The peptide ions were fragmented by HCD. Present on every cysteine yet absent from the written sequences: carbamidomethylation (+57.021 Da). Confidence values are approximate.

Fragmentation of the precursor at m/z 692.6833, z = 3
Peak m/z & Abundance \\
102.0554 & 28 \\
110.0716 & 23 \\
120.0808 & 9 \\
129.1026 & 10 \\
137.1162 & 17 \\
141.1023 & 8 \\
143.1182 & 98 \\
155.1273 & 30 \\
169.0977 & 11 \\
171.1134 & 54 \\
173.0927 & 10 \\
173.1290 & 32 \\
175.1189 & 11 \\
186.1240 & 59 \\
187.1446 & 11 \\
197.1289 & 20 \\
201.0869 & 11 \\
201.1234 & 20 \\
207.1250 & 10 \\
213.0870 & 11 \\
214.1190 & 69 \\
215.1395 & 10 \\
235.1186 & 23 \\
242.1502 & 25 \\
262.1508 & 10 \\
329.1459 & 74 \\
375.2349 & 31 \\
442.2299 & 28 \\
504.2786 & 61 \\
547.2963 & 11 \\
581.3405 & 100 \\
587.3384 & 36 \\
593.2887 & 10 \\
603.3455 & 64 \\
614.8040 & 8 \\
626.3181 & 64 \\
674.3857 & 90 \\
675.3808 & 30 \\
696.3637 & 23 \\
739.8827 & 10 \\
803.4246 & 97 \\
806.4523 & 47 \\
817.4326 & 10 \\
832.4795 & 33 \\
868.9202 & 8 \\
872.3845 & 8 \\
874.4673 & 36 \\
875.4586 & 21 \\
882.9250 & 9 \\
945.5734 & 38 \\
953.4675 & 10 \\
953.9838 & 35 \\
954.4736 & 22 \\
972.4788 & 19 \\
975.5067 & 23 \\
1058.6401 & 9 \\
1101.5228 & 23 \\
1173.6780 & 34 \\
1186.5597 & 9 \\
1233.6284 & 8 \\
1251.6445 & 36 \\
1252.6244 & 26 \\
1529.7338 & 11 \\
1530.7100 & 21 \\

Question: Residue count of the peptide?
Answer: 21 residues.

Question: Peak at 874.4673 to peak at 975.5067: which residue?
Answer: For a gap of 101.0394, the match is threonine (T), with residue mass 101.0477.

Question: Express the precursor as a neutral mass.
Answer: Neutral mass: 2075.028 Da; formula: (m/z − 1.00728) × 3.

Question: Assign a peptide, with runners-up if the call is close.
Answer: AVAAPHPAEGAETAEAVELSR 99%

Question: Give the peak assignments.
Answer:
- y1, 175.12
- y2, 262.15
- y3, 375.23
- y4, 504.28
- y5, 603.35
- y6, 674.39
- y7, 803.42
- y8, 874.47
- y9, 975.51
- y15, 1529.73
- y19(2+), 953.47
- b2, 171.11
- b3, 242.15
- b6, 547.30
- b11, 972.48
- b12, 1101.52
- b10-H2O(2+), 442.23
- b11-H2O, 954.47
- a2, 143.12
- internal AP-CO, 141.10
- internal AP, 169.10
- internal TA, 173.09
- internal LS-CO, 173.13
- internal AE, 201.09
- internal LS, 201.12
- internal PH-CO, 207.13
- internal PH, 235.12
- internal AEGA, 329.15
- imm E, 102.06
- imm H, 110.07

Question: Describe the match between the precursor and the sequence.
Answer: The calculated m/z equals 692.6834; accordingly, the error equals -0.1 ppm.

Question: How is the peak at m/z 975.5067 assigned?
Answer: The ion y9 accounts for m/z 975.5067: the last 9 residues (TAEAVELSR), charge 1+.

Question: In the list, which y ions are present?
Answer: y1, y2, y3, y4, y5, y6, y7, y8, y9, y15 and y19.

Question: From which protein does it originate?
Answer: Dynein axonemal assembly factor 5 (DNAAF5, Q86Y56), residues 9 to 29.